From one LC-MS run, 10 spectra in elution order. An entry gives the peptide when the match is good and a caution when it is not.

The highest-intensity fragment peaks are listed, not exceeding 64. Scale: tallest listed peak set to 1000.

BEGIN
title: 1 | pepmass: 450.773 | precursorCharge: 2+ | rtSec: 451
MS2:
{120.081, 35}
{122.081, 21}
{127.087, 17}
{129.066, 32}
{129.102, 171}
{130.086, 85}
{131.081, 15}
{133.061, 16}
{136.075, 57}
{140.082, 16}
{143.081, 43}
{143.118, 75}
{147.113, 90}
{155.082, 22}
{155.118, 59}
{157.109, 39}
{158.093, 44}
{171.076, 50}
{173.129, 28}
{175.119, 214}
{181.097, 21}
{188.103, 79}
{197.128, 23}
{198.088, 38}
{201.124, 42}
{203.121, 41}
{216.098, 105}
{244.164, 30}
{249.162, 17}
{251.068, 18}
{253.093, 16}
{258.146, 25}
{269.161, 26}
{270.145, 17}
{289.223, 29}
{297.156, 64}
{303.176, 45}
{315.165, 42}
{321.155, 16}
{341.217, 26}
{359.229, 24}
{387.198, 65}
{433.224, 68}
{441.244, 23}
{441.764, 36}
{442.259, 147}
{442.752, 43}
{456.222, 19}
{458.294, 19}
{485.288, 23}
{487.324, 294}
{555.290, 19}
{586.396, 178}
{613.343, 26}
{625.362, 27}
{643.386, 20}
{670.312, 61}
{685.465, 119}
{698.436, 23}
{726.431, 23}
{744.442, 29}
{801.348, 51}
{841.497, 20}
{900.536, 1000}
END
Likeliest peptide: RTVQQLR
Confidence: likely
Runners-up: EKARLQR (unlikely)
Marked peaks (top candidate): precursor 900.536 | y1 175.119 | precursor-NH3(2+) 442.259 | y1-NH3 158.093 | y1-H2O 157.109 | precursor-H2O(2+) 441.764 | y6 744.442 | b5 613.343 | a6 698.436 | b6 726.431 | b4 485.288 | y5 643.386

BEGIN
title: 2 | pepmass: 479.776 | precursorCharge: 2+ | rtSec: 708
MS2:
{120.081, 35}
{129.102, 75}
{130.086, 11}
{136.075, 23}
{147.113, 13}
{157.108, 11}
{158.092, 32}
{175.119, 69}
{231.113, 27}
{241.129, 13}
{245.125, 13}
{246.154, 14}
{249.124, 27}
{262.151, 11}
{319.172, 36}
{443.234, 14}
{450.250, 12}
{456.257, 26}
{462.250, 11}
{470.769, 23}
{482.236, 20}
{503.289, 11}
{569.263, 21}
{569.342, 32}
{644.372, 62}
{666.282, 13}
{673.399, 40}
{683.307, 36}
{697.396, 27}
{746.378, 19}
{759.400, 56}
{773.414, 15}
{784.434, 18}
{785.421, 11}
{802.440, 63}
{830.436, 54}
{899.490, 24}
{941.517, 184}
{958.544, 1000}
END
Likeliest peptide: REGILQSR
Confidence: confident
Runners-up: none
Calculated mass: 957.5356 Da | Matched intensity: 63% | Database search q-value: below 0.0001 | Organism: Homo sapiens
Marked peaks: precursor 958.544 | y1 175.119 | y7 802.440 | y6 673.399 | b5 569.342 | y1-NH3 158.092 | b6 697.396 | b4 456.257 | precursor-H2O(2+) 470.769 | b7 784.434 | y2-NH3 245.125 | y1-H2O 157.108 | y7-NH3 785.421 | y4 503.289 | y2 262.151

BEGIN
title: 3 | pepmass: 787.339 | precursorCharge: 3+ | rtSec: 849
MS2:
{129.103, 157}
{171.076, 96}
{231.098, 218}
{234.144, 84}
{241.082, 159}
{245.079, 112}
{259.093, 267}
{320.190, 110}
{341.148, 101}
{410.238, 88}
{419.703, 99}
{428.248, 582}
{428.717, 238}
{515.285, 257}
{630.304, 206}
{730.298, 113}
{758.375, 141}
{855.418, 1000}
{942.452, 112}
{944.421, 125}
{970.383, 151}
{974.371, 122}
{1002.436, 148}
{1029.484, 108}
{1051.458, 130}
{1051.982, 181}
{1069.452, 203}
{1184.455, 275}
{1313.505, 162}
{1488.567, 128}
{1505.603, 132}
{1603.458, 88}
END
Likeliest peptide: EEVDEDRDVDESSPQDSPPSK
Confidence: confident
Runners-up: none
Calculated mass: 2358.9935 Da | Matched intensity: 82% | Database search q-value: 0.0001 | Organism: Homo sapiens
Marked peaks: y8 855.418 | y4 428.248 | b10-H2O 1184.455 | b2 259.093 | y5 515.285 | a2 231.098 | y6 630.304 | b9-H2O 1069.452 | b11-H2O 1313.505 | b2-H2O 241.082 | y1-H2O 129.103 | b8-H2O 970.383 | y7 758.375 | b13 1505.603 | y19(2+) 1051.458 | b13-NH3 1488.567 | y17(2+) 944.421 | int(DE) 245.079 | y9 942.452 | y10 1029.484 | int(PQD) 341.148 | y8-NH3(2+) 419.703 | y4-H2O 410.238 | y2 234.144

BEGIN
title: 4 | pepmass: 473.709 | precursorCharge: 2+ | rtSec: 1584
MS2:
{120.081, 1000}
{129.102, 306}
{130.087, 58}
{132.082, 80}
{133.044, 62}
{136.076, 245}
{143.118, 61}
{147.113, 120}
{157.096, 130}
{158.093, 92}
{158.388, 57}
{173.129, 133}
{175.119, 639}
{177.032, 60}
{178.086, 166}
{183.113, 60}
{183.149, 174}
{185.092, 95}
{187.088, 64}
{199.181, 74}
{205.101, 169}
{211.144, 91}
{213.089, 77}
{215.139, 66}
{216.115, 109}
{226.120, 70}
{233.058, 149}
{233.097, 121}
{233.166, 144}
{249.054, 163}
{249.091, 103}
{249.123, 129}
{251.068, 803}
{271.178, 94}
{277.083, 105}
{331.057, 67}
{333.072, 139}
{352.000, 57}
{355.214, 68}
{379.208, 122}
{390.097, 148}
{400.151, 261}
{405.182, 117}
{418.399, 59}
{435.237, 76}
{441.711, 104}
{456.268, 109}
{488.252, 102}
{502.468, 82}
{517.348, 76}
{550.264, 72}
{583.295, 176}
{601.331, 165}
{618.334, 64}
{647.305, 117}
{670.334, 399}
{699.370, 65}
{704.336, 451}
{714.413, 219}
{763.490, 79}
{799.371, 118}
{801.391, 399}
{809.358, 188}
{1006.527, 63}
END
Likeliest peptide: M(+15.99)ESGFGFR
Confidence: confident
Runners-up: none
Calculated mass: 945.4015 Da | Matched intensity: 28% | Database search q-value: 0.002 | Organism: Homo sapiens
Marked peaks: imm(F) 120.081 | y1 175.119 | y6 670.334 | y5 583.295 | y3 379.208 | y7 799.371 | b2 277.083 | precursor-CH4SO(2+) 441.711 | a2 249.091 | y1-NH3 158.093

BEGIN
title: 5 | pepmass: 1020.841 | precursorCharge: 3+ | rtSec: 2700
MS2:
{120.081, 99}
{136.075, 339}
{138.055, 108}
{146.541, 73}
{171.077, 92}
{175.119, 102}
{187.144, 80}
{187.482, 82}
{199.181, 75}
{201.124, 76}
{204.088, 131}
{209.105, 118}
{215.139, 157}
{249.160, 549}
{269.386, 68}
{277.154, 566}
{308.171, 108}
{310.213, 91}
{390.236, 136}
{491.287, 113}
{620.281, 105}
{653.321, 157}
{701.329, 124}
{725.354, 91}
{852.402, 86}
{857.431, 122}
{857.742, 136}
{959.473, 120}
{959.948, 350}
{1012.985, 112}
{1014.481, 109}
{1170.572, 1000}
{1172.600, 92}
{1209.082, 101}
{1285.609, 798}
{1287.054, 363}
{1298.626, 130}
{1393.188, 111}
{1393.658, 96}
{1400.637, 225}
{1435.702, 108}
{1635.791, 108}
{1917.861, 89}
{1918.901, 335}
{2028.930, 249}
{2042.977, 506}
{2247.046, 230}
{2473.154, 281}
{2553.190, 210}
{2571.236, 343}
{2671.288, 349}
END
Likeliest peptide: YILTPGGLAEQPGQAEHQPESPLNETQR
Confidence: probable
Runners-up: none
Calculated mass: 3059.4948 Da | Matched intensity: 55% | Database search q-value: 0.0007 | Organism: Homo sapiens
Marked peaks: y10 1170.572 | y24(2+) 1285.609 | b2 277.154 | a2 249.160 | y25 2671.288 | imm(Y) 136.075 | y23 2473.154 | y18-NH3 2028.930 | y24-NH3 2553.190 | int(LT) 215.139 | b3 390.236 | y11 1298.626 | y7 857.431 | y17(2+) 959.473 | b4 491.287 | y18-H2O(2+) 1014.481 | y14 1635.791 | y12 1435.702 | int(PGQAEH) 620.281 | y1 175.119 | int(LT-CO) 187.144

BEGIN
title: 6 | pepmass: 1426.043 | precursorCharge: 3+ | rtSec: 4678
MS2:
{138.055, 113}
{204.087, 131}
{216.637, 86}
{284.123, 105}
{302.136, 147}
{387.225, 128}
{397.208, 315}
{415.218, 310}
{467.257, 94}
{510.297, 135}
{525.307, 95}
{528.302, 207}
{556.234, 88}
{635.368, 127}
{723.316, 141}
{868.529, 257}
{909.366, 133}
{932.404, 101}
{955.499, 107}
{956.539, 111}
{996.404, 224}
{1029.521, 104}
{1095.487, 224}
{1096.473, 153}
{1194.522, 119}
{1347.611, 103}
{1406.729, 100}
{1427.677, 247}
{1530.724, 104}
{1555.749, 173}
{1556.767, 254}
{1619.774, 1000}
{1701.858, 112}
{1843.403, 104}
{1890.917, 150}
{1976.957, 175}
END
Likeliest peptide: EATLIPSSRPPASDFMSSSLLIDIQPNTLVVSADQEM(+15.99)SGR
Confidence: probable
Runners-up: none
Calculated mass: 4275.1039 Da | Matched intensity: 59% | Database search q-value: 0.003 | Organism: Homo sapiens
Marked peaks: y15 1619.774 | b4-H2O 397.208 | b4 415.218 | y26(2+) 1427.677 | y9 996.404 | y10 1095.487 | b5 528.302 | y29-NH3(2+) 1555.749 | b3 302.136 | y6 723.316 | b5-H2O 510.297 | y8 909.366 | a4 387.225 | y11 1194.522 | b3-H2O 284.123 | y9-CH4SO 932.404

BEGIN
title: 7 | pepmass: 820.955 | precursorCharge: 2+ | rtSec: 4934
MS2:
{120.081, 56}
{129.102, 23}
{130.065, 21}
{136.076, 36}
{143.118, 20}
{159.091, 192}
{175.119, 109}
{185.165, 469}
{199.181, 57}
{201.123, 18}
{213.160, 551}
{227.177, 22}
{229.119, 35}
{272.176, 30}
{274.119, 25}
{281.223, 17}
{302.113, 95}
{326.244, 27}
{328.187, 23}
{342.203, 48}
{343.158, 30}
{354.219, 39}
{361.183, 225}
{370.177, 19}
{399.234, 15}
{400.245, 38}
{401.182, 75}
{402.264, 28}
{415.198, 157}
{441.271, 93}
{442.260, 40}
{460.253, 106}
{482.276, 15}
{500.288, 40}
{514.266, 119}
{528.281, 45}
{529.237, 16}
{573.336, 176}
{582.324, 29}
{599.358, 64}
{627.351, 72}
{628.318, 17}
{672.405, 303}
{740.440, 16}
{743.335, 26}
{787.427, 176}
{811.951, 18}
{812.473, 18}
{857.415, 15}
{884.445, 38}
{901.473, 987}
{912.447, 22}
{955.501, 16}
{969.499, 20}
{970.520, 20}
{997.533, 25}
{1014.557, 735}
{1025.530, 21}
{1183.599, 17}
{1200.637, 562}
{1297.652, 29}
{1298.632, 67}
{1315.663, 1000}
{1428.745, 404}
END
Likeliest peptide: VLIDWINDVLVGER
Confidence: confident
Runners-up: none
Calculated mass: 1639.8934 Da | Matched intensity: 89% | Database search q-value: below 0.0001 | Organism: Homo sapiens
Marked peaks: y11 1315.663 | y8 901.473 | y9 1014.557 | y10 1200.637 | b2 213.160 | a2 185.165 | y12 1428.745 | y6 672.405 | y3 361.183 | imm(W) 159.091 | y7 787.427 | y5 573.336 | int(IDW) 415.198 | y1 175.119 | y4 460.253 | int(DW) 302.113 | b4 441.271 | b5 627.351 | y11-NH3 1298.632 | a5 599.358 | int(LI-CO) 199.181 | int(LID) 342.203 | int(LIDW) 528.281 | y8-NH3 884.445 | int(ID) 229.119 | y11-H2O 1297.652 | b3 326.244 | y9-NH3 997.533 | int(DW-CO) 274.119 | int(DVL) 328.187 | int(LI) 227.177 | b8 969.499 | precursor-H2O(2+) 811.951 | int(ID-CO) 201.123 | y10-NH3 1183.599 | b6 740.440 | int(DWIN) 529.237

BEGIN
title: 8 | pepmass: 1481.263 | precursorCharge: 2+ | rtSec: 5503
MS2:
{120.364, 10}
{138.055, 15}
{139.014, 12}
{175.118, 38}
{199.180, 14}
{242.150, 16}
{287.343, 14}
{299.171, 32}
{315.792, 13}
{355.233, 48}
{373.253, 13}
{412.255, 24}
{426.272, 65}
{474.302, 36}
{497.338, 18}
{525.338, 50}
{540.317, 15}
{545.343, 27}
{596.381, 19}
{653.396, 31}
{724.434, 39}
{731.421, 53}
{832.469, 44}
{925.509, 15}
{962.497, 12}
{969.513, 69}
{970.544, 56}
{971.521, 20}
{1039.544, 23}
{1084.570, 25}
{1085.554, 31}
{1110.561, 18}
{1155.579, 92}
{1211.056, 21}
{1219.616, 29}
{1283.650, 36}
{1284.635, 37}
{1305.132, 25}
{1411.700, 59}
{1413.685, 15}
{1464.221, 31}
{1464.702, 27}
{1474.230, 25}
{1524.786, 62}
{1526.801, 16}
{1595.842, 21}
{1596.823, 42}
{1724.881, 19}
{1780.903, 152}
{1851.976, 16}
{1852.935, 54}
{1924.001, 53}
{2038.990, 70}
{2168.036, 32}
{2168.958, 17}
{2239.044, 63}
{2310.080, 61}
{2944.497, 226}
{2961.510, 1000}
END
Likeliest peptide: ILQAVQAAEDAAGQALQQADHTWATVVR
Confidence: confident
Runners-up: none
Calculated mass: 2960.5104 Da | Matched intensity: 65% | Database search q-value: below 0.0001 | Organism: Homo sapiens
Marked peaks: precursor 2961.510 | y16 1780.903 | y10 1155.579 | y8 969.513 | b4 426.272 | y13 1524.786 | y12 1411.700 | y6 731.421 | b5 525.338 | b3 355.233 | y7 832.469 | b7 724.434 | y1 175.118 | y4 474.302 | y11 1283.650 | int(QAV) 299.171 | b6 653.396 | y5 545.343 | y9 1084.570 | int(LQAV) 412.255 | b10 1039.544 | y14 1595.842 | b11 1110.561 | y17 1851.976 | a2 199.180 | y3 373.253

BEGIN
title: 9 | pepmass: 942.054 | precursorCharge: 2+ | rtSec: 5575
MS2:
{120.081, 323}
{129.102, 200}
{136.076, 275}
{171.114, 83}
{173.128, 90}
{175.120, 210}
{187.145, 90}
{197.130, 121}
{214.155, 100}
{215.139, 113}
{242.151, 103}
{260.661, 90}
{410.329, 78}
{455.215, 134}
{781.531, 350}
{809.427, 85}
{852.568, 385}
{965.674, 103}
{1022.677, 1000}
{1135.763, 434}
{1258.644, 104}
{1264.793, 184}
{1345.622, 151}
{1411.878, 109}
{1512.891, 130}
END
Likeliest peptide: QLETFELGLAPIAVILR
Confidence: confident
Runners-up: none
Calculated mass: 1882.0928 Da | Matched intensity: 68% | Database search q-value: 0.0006 | Organism: Homo sapiens
Marked peaks: y10 1022.677 | y11 1135.763 | y8 852.568 | y7 781.531 | imm(F) 120.081 | y1 175.120 | y12 1264.793 | b4-NH3 455.215 | y13 1411.878 | b2 242.151 | a2 214.155 | int(LG) 171.114

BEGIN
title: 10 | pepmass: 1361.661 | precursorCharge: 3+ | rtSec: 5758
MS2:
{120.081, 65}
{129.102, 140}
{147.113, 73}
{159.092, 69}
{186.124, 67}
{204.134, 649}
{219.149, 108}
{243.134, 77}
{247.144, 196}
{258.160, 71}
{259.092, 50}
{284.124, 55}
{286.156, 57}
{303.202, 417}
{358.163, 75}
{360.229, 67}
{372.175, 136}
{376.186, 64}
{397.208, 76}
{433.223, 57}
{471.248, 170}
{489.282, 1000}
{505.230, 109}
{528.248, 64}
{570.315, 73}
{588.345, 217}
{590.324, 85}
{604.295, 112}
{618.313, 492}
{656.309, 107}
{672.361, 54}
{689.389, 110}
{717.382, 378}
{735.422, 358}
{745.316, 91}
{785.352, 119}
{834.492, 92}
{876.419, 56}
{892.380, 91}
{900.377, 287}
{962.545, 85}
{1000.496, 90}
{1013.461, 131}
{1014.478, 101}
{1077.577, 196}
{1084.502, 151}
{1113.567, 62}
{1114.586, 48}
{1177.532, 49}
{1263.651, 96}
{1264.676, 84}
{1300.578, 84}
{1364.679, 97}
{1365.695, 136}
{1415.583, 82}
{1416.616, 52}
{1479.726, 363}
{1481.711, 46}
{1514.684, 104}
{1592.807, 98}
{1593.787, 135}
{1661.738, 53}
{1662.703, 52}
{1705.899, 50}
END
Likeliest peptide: FVIEEVPGELM(+15.99)QEDLATDDVMLLDTWDQVFVWVGK
Confidence: possible
Runners-up: FVIEEVPGELMQEDLATDDVM(+15.99)LLDTWDQVFVWVGK (possible)
Marked peaks (top candidate): y4 489.282 | y2 204.134 | b5 618.313 | y3 303.202 | b6 717.382 | y12 1479.726 | y6 735.422 | y5 588.345 | y9 1077.577 | b2 247.144 | int(VIEE) 471.248 | y1-H2O 129.102 | int(IEE) 372.175 | a6 689.389 | a2 219.149 | y13 1592.807 | y10 1263.651 | y7 834.492 | b9 1000.496 | y8 962.545 | int(IE) 243.134 | int(PGEL) 397.208 | int(EEV) 358.163 | y1 147.113 | int(VW-CO) 258.160 | imm(W) 159.092 | y2-H2O 186.124 | b3 360.229 | imm(F) 120.081 | int(VW) 286.156 | int(FVW) 433.223 | int(PGE) 284.124 | int(EE) 259.092 | y14 1705.899

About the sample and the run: The sample analysed here came from Homo sapiens. The study compares the glomerular proteome of two forms of C3 glomerulopathy, dense deposit disease and C3 glomerulonephritis, to explain why deposits appear dense only in dense deposit disease. Glomeruli were laser-microdissected from kidney biopsies of patient cases and controls and analysed by label-free LC-MS/MS. Conditions of this sample: material: laser-microdissected glomeruli (FFPE kidney biopsy). Proteins were cut into peptides with trypsin.